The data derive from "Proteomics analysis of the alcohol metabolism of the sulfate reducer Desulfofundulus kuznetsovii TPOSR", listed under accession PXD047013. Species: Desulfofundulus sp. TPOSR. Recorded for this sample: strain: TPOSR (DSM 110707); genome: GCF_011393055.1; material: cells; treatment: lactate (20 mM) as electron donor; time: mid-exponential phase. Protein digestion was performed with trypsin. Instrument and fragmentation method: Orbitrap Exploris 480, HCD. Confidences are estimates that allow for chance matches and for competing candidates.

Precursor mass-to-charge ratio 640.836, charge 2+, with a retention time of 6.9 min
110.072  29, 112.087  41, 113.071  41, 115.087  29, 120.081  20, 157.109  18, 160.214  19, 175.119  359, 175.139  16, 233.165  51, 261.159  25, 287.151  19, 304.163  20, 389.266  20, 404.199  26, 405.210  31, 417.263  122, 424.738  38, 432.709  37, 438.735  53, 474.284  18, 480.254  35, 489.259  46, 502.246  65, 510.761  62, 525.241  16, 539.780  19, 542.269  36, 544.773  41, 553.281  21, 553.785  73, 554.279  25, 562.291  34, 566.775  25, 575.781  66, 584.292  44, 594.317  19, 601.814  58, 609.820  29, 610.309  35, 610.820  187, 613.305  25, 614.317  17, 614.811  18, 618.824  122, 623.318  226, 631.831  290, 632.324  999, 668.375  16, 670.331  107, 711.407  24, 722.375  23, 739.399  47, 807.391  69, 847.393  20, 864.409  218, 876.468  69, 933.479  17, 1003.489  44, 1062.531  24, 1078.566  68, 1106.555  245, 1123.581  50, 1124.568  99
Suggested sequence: LFRGHGAHTER
Confidence in the match: secure, 99%
Not ruled out: n/a
Mods: none; Monoisotopic mass: 1279.6534 Da; Share of listed intensity explained: 76%; Bonds covered: 10 of 10; Observed mass: 1279.657 Da; Order not fixed by the main ion series: none
Fragment ions:
110.072  29 <imm(H)>, 112.087  41 <imm(R-NH3)>, 113.071  41 <unassigned>, 115.087  29 <unassigned>, 120.081  20 <imm(F)>, 157.109  18 <y1-H2O+>, 160.214  19 <unassigned>, 175.119  359 <y1+>, 175.139  16 <unassigned>, 233.165  51 <a2+>, 261.159  25 <b2+>, 287.151  19 <unassigned>, 304.163  20 <y2+>, 389.266  20 <a3+>, 404.199  26 <y7++>, 405.210  31 <y3+>, 417.263  122 <b3+>, 424.738  38 <unassigned>, 432.709  37 <y8++>, 438.735  53 <b8++>, 474.284  18 <b4+>, 480.254  35 <b9-H2O++>, 489.259  46 <b9++>, 502.246  65 <y9-NH3++>, 510.761  62 <y9++>, 525.241  16 <y4-NH3+>, 539.780  19 <unassigned>, 542.269  36 <y4+>, 544.773  41 <b10-H2O++>, 553.281  21 <unassigned>, 553.785  73 <b10++>, 554.279  25 <unassigned>, 562.291  34 <unassigned>, 566.775  25 <unassigned>, 575.781  66 <y10-NH3++>, 584.292  44 <y10++>, 594.317  19 <b5-NH3+>, 601.814  58 <unassigned>, 609.820  29 <unassigned>, 610.309  35 <unassigned>, 610.820  187 <unassigned>, 613.305  25 <y5+>, 614.317  17 <unassigned>, 614.811  18 <unassigned>, 618.824  122 <unassigned>, 623.318  226 <unassigned>, 631.831  290 <p-H2O++>, 632.324  999 <p-NH3++>, 668.375  16 <b6+>, 670.331  107 <y6+>, 711.407  24 <a7+>, 722.375  23 <b7-NH3+>, 739.399  47 <b7+>, 807.391  69 <y7+>, 847.393  20 <y8-NH3+>, 864.409  218 <y8+>, 876.468  69 <b8+>, 933.479  17 <unassigned>, 1003.489  44 <y9-NH3+>, 1062.531  24 <unassigned>, 1078.566  68 <a10+>, 1106.555  245 <b10+>, 1123.581  50 <unassigned>, 1124.568  99 <unassigned>